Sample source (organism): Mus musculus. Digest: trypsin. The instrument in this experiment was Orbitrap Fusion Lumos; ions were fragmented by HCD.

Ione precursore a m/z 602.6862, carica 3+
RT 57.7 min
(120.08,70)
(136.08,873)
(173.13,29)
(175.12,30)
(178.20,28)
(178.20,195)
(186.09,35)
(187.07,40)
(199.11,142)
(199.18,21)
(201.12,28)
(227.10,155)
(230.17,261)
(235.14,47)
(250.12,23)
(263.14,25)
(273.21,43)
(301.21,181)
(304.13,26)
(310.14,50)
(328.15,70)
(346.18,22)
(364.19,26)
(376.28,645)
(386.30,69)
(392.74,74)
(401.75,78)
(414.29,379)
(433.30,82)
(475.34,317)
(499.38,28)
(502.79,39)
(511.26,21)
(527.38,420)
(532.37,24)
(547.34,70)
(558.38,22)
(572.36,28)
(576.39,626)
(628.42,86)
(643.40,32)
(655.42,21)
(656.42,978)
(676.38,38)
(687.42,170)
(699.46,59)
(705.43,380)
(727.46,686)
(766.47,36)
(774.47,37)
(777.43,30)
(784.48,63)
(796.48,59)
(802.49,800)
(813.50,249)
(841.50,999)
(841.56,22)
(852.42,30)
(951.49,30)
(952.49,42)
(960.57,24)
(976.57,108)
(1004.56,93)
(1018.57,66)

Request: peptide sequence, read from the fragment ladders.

Taking the precursor at m/z 602.6862 with its charge of 3+, we get a neutral mass of 1805.037 Da.

The y ladder begins at 19.018 (water plus a proton) and is read from the C-terminus:
y1 376.28: +357.26 = K(+229.16)
y2 475.34: +99.06 = V
y3 576.39: +101.05 = T
y4 705.43: +129.04 = E
y5 802.49: +97.06 = P
From the last y ion to the intact peptide (MH+): 1003.55 = a stretch that the mass alone does not identify

b series from the N-terminal end, starting value H+ (1.007):
b1 301.21: +300.20 = A with the terminal +229.16
b2 414.29: +113.08 = L/I
b3 527.38: +113.09 = L/I
b4 656.42: +129.04 = E
b5 727.46: +71.04 = A
b6 841.50: +114.04 = N
b7 1004.56: +163.06 = Y

[TMT6plex]-AILEANYPETVK[TMT6plex] is the matched peptide, and its calculated mass is 1805.034 Da. These steps cannot tell L from I.

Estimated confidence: near certain, 99%
Annotation: 136.08 = immonium Y; 173.13 = internal TV-CO; 186.09 = internal AN; 199.11 = internal PE-CO; 201.12 = internal TV; 227.10 = internal PE; 230.17 = cleaved tag; 273.21 = a1; 301.21 = b1; 310.14 = internal PET-H2O; 328.15 = internal PET; 376.28 = y1; 386.30 = a2; 392.74 = y5-H2O^2; 401.75 = y5^2; 414.29 = b2; 475.34 = y2; 499.38 = a3; 527.38 = b3; 558.38 = y3-H2O; 576.39 = y3; 628.42 = a4; 656.42 = b4; 687.42 = y4-H2O; 699.46 = a5; 705.43 = y4; 727.46 = b5; 784.48 = y5-H2O; 802.49 = y5; 813.50 = a6; 841.50 = b6; 976.57 = a7; 1004.56 = b7